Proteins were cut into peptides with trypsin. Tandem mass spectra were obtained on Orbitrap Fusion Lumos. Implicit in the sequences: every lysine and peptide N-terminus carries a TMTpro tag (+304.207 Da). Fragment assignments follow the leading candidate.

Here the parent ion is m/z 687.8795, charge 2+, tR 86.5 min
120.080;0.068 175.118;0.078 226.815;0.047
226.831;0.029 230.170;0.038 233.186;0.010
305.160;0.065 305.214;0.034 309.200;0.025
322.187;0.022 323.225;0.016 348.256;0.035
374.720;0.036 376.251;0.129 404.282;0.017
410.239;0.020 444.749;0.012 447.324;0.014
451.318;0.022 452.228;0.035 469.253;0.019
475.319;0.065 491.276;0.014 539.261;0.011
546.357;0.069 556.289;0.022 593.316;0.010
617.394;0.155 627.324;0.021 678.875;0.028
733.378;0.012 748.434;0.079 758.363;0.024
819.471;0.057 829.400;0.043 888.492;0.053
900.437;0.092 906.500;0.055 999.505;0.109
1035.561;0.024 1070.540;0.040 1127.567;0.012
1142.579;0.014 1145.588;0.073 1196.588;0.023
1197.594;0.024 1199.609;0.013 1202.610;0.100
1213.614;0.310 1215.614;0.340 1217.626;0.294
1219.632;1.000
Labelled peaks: 120.08 is immonium F, 175.12 is y1, 305.16 is y2-NH3, 305.21 is cleaved tag, 322.19 is y2, 348.26 is a1, 376.25 is b1, 447.32 is a2, 452.23 is y3-NH3, 469.25 is y3, 475.32 is b2, 539.26 is y4-NH3, 546.36 is b3, 556.29 is y4, 617.39 is b4, 627.32 is y5, 678.88 is prec-H2O^2, 748.43 is b5, 758.36 is y6, 819.47 is b6, 829.40 is y7, 888.49 is b7-H2O, 900.44 is y8, 906.50 is b7, 999.51 is y9, 1035.56 is b8-H2O
Best match: AVAAMASFFR
Estimated confidence: high, 99%
Modifications: only the fixed ones
Molecular formula: C57[13C]7H100N14[15N]2O15S
Monoisotopic mass: 1373.7450 Da
Cleavages seen: 9 of 9
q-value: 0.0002
Order not shown by the fragments: none